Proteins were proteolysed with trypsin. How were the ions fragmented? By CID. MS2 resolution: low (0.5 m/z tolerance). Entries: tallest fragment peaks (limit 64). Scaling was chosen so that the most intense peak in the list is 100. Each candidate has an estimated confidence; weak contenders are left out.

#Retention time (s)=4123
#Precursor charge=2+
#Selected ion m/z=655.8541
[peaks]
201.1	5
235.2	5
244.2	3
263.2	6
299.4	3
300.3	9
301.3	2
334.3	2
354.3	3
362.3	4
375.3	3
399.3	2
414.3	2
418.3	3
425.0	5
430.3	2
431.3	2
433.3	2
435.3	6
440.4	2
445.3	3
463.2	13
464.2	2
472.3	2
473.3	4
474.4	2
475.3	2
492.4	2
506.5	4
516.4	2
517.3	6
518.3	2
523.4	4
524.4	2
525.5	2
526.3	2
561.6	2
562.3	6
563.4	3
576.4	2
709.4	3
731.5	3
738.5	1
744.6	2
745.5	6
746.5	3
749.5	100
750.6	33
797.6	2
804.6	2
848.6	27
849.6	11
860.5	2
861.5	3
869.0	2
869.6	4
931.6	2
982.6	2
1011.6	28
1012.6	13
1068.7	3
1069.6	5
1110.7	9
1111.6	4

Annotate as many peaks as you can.
523.4 (y4) | 749.5 (y6 +PE) | 375.3 (y6 2+) | 848.6 (y7 +V) | 1011.6 (y8 +Y) | 1110.7 (y9 +V) | 201.1 (b2 +AE) | 300.3 (b3 +V) | 463.2 (b4 +Y) | 562.3 (b5 +V) | 731.5 (y6-H2O) | 445.3 (b4-H2O) | 435.3 (a4) | 861.5 (a8) | 464.2 (b4 isotope) | 750.6 (y6 isotope) | 849.6 (y7 isotope) | 1012.6 (y8 isotope) | 1111.6 (y9 isotope)

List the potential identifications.
AEVYVPETFKK
Estimated confidence: 0.99

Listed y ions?
y4, y6, y7, y8 and y9.